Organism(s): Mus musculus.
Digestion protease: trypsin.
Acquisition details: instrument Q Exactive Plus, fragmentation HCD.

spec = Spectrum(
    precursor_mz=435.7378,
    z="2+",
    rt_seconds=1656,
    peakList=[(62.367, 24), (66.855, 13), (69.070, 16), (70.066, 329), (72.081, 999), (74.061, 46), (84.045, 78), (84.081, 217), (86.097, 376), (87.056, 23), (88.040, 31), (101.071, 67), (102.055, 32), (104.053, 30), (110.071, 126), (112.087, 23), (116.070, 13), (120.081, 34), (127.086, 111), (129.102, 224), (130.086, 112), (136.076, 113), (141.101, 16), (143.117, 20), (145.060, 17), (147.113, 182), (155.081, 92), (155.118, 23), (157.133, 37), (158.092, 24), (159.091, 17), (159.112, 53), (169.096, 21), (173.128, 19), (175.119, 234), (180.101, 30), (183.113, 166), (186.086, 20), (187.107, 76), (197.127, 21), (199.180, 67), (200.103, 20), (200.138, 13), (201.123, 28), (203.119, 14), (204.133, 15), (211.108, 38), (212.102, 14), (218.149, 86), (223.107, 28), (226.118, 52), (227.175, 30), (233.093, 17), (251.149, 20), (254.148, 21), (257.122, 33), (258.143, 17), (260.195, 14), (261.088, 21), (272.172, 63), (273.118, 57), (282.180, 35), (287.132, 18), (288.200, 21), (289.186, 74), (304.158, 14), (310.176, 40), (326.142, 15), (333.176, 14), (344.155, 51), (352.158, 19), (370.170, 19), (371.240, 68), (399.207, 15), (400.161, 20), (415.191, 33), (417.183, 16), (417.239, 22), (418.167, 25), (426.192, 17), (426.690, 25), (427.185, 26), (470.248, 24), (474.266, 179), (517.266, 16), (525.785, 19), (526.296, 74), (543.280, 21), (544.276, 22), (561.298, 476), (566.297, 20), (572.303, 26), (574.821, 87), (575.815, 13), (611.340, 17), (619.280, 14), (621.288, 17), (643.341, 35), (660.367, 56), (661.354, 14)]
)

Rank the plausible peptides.
[-17.0265]-QVVSGQAAK
Match confidence: confident, 99%
Not ruled out: -

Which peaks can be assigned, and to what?
72.08,imm. V
84.05,a1
84.08,imm. K-NH3
101.07,imm. Q
129.10,y1-H2O
130.09,y1-NH3
145.06,internal SG
147.11,y1
158.09,internal GQ-CO
159.11,internal VS-CO
169.10,internal VS-H2O
183.11,a2
186.09,internal GQ
187.11,internal VS
200.10,internal QA
200.14,y2-H2O
201.12,y2-NH3
211.11,b2
218.15,y2
257.12,internal GQA
273.12,internal SGQ
282.18,a3
289.19,y3
310.18,b3
344.16,internal SGQA
474.27,y5
544.28,y6-NH3
561.30,y6
643.34,y7-NH3
660.37,y7

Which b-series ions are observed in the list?
b2 and b3.